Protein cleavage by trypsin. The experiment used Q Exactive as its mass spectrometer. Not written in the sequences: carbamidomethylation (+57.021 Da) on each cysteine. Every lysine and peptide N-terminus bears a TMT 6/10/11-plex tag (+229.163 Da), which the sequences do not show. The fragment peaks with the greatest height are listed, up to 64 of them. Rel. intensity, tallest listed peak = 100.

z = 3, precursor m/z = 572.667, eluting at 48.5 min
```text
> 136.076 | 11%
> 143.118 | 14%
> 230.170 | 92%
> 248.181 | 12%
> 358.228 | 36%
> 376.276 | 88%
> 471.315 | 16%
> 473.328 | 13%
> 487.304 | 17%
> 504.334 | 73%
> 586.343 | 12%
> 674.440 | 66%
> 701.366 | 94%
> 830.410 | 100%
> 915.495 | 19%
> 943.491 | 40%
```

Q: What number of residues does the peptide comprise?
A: It contains 11 residues.

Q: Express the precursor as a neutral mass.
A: Subtract 1.00728 from the m/z and multiply the result by 3: 1714.979 Da.

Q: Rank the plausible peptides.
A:
#1 QLDDELVGLQK - secure

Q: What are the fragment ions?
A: 376.28 is y1, 504.33 is y2, 674.44 is y4, 358.23 is b1, 471.32 is b2, 586.34 is b3, 701.37 is b4, 830.41 is b5, 943.49 is b6, 487.30 is y2-NH3, 915.50 is a6, 230.17 is whole tag

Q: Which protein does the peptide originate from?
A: Tropomyosin alpha-1 chain (tpm4a, Q5U3J6), residues 38 to 48.

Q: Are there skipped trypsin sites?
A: There are none.

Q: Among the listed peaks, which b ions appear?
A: b1, b2, b3, b4, b5 and b6.

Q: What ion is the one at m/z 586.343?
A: At m/z 586.343: b3, corresponding to the first 3 residues (QLD), charge 1+.